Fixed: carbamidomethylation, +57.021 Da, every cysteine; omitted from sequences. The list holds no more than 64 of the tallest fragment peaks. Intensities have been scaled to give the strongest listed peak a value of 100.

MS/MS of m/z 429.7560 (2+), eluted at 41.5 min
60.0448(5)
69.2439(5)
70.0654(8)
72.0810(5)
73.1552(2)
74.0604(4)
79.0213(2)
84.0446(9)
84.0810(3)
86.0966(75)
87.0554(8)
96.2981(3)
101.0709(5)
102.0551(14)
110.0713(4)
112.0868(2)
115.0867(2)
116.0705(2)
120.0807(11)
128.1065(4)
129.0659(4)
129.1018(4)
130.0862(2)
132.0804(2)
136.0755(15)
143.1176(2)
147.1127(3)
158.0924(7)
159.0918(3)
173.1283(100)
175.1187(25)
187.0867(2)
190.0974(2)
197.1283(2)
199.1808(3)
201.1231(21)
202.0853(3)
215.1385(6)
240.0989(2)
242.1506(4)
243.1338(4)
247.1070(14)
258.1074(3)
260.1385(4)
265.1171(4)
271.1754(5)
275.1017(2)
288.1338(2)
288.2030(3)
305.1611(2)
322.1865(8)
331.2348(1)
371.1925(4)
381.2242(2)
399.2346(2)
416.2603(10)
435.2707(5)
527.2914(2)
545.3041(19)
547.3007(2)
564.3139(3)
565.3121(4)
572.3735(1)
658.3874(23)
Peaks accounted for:
72.0810,immonium V
74.0604,a1
84.0446,immonium E-H2O
86.0966,immonium L/I
101.0709,immonium Q
102.0551,immonium E
112.0868,immonium R-NH3
158.0924,y1-NH3
173.1283,a2
175.1187,y1
201.1231,b2
215.1385,int. EI-CO
242.1506,int. IQ
243.1338,int. EI
271.1754,y2-NH3
288.2030,y2
371.1925,int. EIQ
399.2346,y3-NH3
416.2603,y3
658.3874,y5
Likeliest peptide: TVEIQIR, 40%; else TVIEQIR, 35%; else another sequence or form, 25%

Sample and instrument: Organism of origin: Escherichia coli. The sample was digested using trypsin. These are HCD spectra acquired on Q Exactive.